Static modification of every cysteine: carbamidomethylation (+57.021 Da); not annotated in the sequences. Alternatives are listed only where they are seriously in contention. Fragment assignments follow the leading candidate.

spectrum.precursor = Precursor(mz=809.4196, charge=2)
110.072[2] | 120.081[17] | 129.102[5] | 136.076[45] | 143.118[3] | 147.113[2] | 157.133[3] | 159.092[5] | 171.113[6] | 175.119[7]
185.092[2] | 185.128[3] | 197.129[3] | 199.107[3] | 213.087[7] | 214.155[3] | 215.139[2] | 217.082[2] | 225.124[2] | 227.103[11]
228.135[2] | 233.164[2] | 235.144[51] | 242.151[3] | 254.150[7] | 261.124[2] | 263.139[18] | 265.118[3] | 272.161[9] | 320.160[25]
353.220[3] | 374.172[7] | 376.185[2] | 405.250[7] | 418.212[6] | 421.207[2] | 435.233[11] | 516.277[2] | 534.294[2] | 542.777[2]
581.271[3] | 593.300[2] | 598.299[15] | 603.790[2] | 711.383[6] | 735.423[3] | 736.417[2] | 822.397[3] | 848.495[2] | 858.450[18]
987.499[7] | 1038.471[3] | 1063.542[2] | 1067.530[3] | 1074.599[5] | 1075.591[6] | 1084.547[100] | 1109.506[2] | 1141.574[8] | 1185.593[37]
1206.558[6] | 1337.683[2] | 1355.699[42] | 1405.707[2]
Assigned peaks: 120.081 = F immonium, 136.076 = Y immonium, 143.118 = internal GL-28, 171.113 = internal GL, 175.119 = y1, 197.129 = internal LT-18, 199.107 = internal TP, 215.139 = internal LT, 227.103 = internal PE, 235.144 = a2, 254.150 = internal GLT-18, 261.124 = internal YP, 263.139 = b2, 272.161 = internal GLT, 320.160 = b3, 374.172 = internal PEF, 418.212 = y3-17, 435.233 = y3, 516.277 = b5-18, 534.294 = b5, 542.777 = y8^2, 581.271 = y4-17, 593.300 = y9^2, 598.299 = y4, 711.383 = y5, 858.450 = y6, 987.499 = y7, 1084.547 = y8, 1185.593 = y9, 1337.683 = y11-18, 1355.699 = y11
Plausible peptides:
- YVGLTPEFIYPYR (99%)
Modified residues: none
Molecular formula: C80H112N16O20
Monoisotopic mass: 1616.8239 Da
Mass error: +0.5 ppm
Share of listed intensity explained: 81%
Backbone bonds with an ion: 10 of 12
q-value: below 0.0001
Source protein: Pyrophosphate--fructose 6-phosphate 1-phosphotransferase subunit beta (PFP-BETA, A0A3Q7F639)
Protein's organism: Solanum lycopersicum
Residues whose order the peaks leave open: Y1-V2, P11-Y12

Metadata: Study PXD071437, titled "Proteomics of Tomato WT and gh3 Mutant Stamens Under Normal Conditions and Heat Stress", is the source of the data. The sample derives from Solanum lycopersicum. The sample: strain: Micro-Tom; material: stamens from 10 mm floral buds. Enzyme used for proteolysis: trypsin. Run on Q Exactive.